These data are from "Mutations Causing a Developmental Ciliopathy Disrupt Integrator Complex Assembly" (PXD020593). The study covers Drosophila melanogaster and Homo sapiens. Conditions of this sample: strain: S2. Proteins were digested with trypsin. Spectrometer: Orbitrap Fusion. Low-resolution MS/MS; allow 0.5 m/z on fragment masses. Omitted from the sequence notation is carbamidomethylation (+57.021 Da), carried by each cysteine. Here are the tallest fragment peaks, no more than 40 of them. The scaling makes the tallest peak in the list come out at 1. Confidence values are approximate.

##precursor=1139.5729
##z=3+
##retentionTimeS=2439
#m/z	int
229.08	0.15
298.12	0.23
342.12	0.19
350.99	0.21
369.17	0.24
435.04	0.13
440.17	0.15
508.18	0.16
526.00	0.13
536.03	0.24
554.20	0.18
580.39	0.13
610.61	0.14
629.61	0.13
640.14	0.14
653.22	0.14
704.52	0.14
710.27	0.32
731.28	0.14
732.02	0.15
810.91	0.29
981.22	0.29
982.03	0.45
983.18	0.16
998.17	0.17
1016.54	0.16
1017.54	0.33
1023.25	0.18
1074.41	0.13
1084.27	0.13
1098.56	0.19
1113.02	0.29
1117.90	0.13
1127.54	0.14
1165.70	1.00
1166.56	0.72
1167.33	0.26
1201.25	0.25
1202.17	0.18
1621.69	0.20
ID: TMTGYVTDFAPSIAPMIPALIVHCVNEIEAR (good)
Modifications: only the fixed ones; Elemental formula: C152H242N38O45S3; Matched intensity: 36%; Backbone bonds with an ion: 9 of 30; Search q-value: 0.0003; Protein's organism: Drosophila melanogaster
Peaks accounted for: y2-NH3 229.08, b5 554.20, b6 653.22, y19-H2O 3+ 710.27, y6 731.28, y14 2+ 810.91, b9 1016.54, y18 2+ 1017.54, y9 1127.54, y21 2+ 1165.70, y22 2+ 1201.25, b30 2+ 1621.69